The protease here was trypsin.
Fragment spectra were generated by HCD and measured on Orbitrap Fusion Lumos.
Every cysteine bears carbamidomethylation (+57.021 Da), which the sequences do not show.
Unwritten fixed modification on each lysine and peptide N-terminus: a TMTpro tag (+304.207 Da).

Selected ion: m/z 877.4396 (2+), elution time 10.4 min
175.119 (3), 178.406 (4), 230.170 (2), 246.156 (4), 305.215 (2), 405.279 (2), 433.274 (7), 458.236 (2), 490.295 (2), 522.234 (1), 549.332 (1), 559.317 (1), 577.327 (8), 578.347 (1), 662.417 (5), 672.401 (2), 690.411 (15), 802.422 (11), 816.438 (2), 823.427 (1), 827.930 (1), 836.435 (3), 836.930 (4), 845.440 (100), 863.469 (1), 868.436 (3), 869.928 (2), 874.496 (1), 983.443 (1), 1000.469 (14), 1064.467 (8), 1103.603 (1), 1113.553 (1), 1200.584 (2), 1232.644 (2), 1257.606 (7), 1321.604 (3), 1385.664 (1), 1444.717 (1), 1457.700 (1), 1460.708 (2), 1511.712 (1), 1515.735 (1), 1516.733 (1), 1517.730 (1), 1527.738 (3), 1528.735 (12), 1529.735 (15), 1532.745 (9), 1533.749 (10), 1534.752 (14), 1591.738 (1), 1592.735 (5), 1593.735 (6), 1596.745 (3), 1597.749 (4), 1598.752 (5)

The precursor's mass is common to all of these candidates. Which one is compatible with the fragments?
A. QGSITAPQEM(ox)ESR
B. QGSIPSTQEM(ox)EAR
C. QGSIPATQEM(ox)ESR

QGSIPSTQEM(ox)EAR, listed as B. b and y ions matched: 7 for A, 12 for B and 7 for C.

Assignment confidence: almost certain
Fragment assignments: parent-CH4SO++ 845.440 | b4 690.411 | y9-CH4SO 1000.469 | b3 577.327 | y9 1064.467 | y12-CH4SO 1257.606 | b1 433.274 | a4 662.417 | y2 246.156 | y12 1321.604 | y1 175.119 | parent-H2O++ 868.436 | b4-H2O 672.401 | y4-CH4SO 458.236 | b9 1232.644 | b2 490.295 | tag ion 305.215 | y11-CH4SO 1200.584 | a1 405.279 | y10-CH4SO 1113.553 | b11-CH4SO 1444.717 | b8 1103.603 | a3 549.332 | b3-H2O 559.317 | y4 522.234 | b6 874.496